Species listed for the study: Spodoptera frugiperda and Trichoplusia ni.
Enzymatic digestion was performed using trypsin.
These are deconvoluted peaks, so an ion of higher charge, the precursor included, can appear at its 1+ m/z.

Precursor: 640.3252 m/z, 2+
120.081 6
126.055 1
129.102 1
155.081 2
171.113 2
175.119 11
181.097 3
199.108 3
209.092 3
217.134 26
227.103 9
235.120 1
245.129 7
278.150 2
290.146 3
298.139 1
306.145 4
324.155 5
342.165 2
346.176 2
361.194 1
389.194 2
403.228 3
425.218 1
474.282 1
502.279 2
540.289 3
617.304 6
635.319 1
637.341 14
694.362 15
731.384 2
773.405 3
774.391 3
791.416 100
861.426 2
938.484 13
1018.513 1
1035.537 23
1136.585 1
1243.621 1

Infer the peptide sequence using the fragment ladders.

The neutral mass is 1278.636 Da for the 2+ precursor at m/z 640.3252.

The y series is read from the C-terminus and starts from water plus a proton (19.018):
y1 175.119: +156.101 = R
y2 290.146: +115.027 = D
y3 403.228: +113.082 = L/I
y4 540.289: +137.061 = H
y5 637.341: +97.052 = P
y6 694.362: +57.021 = G
y7 791.416: +97.054 = P
y8 938.484: +147.068 = F
y9 1035.537: +97.053 = P
y10 1136.585: +101.048 = T
Spacing between the final y ion and MH+: 143.06 = T with the terminal +42.01

matched_peptide = [+42.0106]-TTPFPGPHIDR; calculated_mass = 1278.636 Da. Telling L from I takes more than these masses.

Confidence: confident
Peak assignments: 175.119 y1 | 290.146 y2 | 403.228 y3 | 540.289 y4 | 637.341 y5 | 694.362 y6 | 791.416 y7 | 938.484 y8 | 1035.537 y9 | 1136.585 y10 | 342.165 b3 | 773.405 y7-18 | 774.391 y7-17 | 1018.513 y9-17 | 227.103 b2-18 | 324.155 b3-18 | 155.081 int. PG | 171.113 int. TP-28 | 181.097 int. TP-18 | 199.108 int. TP | 217.134 int. PF-28 | 235.120 int. PH | 245.129 int. PF | 346.176 int. TPF | 389.194 int. PGPH | 502.279 int. PGPHI | 617.304 int. PGPHID | 120.081 immonium F